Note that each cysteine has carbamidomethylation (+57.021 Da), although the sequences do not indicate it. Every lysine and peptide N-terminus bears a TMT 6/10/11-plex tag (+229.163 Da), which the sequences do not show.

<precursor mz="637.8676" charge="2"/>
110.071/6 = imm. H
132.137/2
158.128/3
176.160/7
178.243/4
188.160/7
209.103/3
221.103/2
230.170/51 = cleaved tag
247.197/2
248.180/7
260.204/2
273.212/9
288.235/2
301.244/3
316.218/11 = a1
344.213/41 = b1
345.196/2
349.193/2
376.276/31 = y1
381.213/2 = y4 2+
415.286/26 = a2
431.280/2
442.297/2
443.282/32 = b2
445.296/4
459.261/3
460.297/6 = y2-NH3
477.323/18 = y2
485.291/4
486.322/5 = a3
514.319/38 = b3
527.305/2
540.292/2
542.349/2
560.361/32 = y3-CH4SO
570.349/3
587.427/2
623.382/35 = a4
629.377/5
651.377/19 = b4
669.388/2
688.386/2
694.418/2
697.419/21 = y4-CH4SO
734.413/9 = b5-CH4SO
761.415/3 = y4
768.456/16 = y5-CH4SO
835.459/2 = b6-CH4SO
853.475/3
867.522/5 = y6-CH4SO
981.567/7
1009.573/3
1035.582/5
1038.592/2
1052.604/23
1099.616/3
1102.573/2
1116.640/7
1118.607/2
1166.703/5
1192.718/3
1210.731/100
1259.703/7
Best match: NVAHM(ox)TK
Probability: 99%
Close rivals: none
Mods: oxidation on M5; Calculated monoisotopic mass: 1273.7218 Da; Error: -0.9 ppm; Matched intensity: 61%; Source protein: Cytoplasmic 60S subunit biogenesis factor ZNF622 (ZNF622, Q969S3); Residues: 267-273; Species: Homo sapiens; Stretches of unproven order: none

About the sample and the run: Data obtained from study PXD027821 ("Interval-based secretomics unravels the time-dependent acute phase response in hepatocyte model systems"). Sample source (organism): Homo sapiens. The sample: material: secretome (cell culture supernatant). The proteins were cleaved with trypsin. Instrument for these spectra: Q Exactive.